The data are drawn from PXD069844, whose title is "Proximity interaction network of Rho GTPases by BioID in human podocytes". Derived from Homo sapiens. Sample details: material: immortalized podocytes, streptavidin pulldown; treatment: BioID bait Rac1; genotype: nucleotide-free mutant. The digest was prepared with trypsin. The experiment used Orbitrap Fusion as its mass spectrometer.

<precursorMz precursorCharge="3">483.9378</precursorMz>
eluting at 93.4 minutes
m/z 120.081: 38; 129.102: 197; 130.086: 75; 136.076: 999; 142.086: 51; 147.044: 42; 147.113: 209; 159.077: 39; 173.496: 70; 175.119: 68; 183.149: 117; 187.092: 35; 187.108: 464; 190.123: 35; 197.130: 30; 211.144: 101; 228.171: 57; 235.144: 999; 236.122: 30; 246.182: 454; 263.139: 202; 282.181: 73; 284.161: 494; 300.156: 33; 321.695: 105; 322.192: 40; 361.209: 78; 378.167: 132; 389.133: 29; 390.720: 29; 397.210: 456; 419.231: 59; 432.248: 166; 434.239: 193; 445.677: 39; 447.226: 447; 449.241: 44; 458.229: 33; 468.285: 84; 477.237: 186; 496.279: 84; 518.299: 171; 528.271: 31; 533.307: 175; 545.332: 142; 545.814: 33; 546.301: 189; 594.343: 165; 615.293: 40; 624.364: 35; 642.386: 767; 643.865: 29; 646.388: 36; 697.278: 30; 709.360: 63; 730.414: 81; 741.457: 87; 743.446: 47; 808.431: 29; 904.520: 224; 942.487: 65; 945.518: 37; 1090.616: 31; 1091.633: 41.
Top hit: YVPK[Carboxymethyl]YVPLADVK (75%); or something else (25%)
Precursor neutral mass: 1448.792 Da
Explained peaks:
m/z 120.081: 38 ?; 129.102: 197 y1-H2O; 130.086: 75 y1-NH3; 136.076: 999 immonium Y; 142.086: 51 ?; 147.044: 42 ?; 147.113: 209 y1; 159.077: 39 ?; 173.496: 70 ?; 175.119: 68 ?; 183.149: 117 internal PL-CO; 187.092: 35 ?; 187.108: 464 ?; 190.123: 35 ?; 197.130: 30 internal VP; 211.144: 101 internal PL; 228.171: 57 y2-H2O; 235.144: 999 a2; 236.122: 30 ?; 246.182: 454 y2; 263.139: 202 b2; 282.181: 73 internal PLA; 284.161: 494 internal PK[Carboxymethyl]; 300.156: 33 internal LAD; 321.695: 105 y6(2+); 322.192: 40 ?; 361.209: 78 y3; 378.167: 132 ?; 389.133: 29 ?; 390.720: 29 ?; 397.210: 456 internal PLAD; 419.231: 59 ?; 432.248: 166 y4; 434.239: 193 ?; 445.677: 39 ?; 447.226: 447 internal PK[Carboxymethyl]Y; 449.241: 44 internal K[Carboxymethyl]YV; 458.229: 33 ?; 468.285: 84 ?; 477.237: 186 ?; 496.279: 84 internal PLADV; 518.299: 171 a4; 528.271: 31 b4-H2O; 533.307: 175 ?; 545.332: 142 y5; 545.814: 33 y9(2+); 546.301: 189 b4; 594.343: 165 y10(2+); 615.293: 40 ?; 624.364: 35 y6-H2O; 642.386: 767 y6; 643.865: 29 y11(2+); 646.388: 36 ?; 697.278: 30 ?; 709.360: 63 b5; 730.414: 81 ?; 741.457: 87 y7; 743.446: 47 ?; 808.431: 29 b6; 904.520: 224 y8; 942.487: 65 ?; 945.518: 37 ?; 1090.616: 31 y9; 1091.633: 41 ?.